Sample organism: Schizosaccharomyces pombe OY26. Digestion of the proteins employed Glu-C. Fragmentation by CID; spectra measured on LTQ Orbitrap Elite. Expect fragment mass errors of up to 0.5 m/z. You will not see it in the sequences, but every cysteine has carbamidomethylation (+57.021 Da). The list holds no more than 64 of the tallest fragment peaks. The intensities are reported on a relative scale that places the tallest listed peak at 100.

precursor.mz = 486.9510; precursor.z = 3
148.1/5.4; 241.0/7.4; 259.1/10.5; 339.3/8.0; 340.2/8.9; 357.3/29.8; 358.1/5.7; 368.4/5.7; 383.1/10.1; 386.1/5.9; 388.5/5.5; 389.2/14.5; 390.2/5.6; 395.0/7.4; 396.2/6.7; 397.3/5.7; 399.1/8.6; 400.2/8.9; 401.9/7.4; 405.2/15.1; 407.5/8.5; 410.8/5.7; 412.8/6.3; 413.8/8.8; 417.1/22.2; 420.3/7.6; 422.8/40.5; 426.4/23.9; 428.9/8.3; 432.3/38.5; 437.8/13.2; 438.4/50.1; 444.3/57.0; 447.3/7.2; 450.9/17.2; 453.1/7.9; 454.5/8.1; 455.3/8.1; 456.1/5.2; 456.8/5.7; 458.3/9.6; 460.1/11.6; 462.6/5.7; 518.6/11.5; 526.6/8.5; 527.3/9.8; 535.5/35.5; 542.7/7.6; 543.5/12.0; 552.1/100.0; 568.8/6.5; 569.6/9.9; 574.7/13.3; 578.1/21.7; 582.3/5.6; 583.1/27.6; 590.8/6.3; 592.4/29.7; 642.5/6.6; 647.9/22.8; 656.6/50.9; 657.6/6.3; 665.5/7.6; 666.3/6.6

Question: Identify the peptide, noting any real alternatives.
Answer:
  KIDRRSGKKIEE (prob. 0.99)

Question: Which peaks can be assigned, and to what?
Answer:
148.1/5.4 [y(1)]; 241.0/7.4 [unknown]; 259.1/10.5 [y(2)-H2O]; 339.3/8.0 [b(3)-H2O]; 340.2/8.9 [b(3)-NH3]; 357.3/29.8 [b(3)]; 358.1/5.7 [b(3) 13C]; 368.4/5.7 [unknown]; 383.1/10.1 [unknown]; 386.1/5.9 [unknown]; 388.5/5.5 [unknown]; 389.2/14.5 [unknown]; 390.2/5.6 [unknown]; 395.0/7.4 [unknown]; 396.2/6.7 [unknown]; 397.3/5.7 [unknown]; 399.1/8.6 [unknown]; 400.2/8.9 [unknown]; 401.9/7.4 [unknown]; 405.2/15.1 [unknown]; 407.5/8.5 [b(7) 2+]; 410.8/5.7 [unknown]; 412.8/6.3 [unknown]; 413.8/8.8 [unknown]; 417.1/22.2 [unknown]; 420.3/7.6 [unknown]; 422.8/40.5 [unknown]; 426.4/23.9 [unknown]; 428.9/8.3 [unknown]; 432.3/38.5 [unknown]; 437.8/13.2 [unknown]; 438.4/50.1 [b(11) 3+ or y(11)-H2O 3+]; 444.3/57.0 [y(11) 3+]; 447.3/7.2 [unknown]; 450.9/17.2 [unknown]; 453.1/7.9 [unknown]; 454.5/8.1 [unknown]; 455.3/8.1 [unknown]; 456.1/5.2 [unknown]; 456.8/5.7 [unknown]; 458.3/9.6 [unknown]; 460.1/11.6 [unknown]; 462.6/5.7 [unknown]; 518.6/11.5 [unknown]; 526.6/8.5 [b(9)-H2O 2+]; 527.3/9.8 [unknown]; 535.5/35.5 [b(9) 2+]; 542.7/7.6 [unknown]; 543.5/12.0 [unknown]; 552.1/100.0 [y(9) 2+]; 568.8/6.5 [unknown]; 569.6/9.9 [unknown]; 574.7/13.3 [unknown]; 578.1/21.7 [unknown]; 582.3/5.6 [unknown]; 583.1/27.6 [unknown]; 590.8/6.3 [unknown]; 592.4/29.7 [b(10) 2+]; 642.5/6.6 [unknown]; 647.9/22.8 [unknown]; 656.6/50.9 [b(11) 2+]; 657.6/6.3 [unknown]; 665.5/7.6 [unknown]; 666.3/6.6 [unknown]

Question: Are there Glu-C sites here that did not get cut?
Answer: The count is 1, after E11.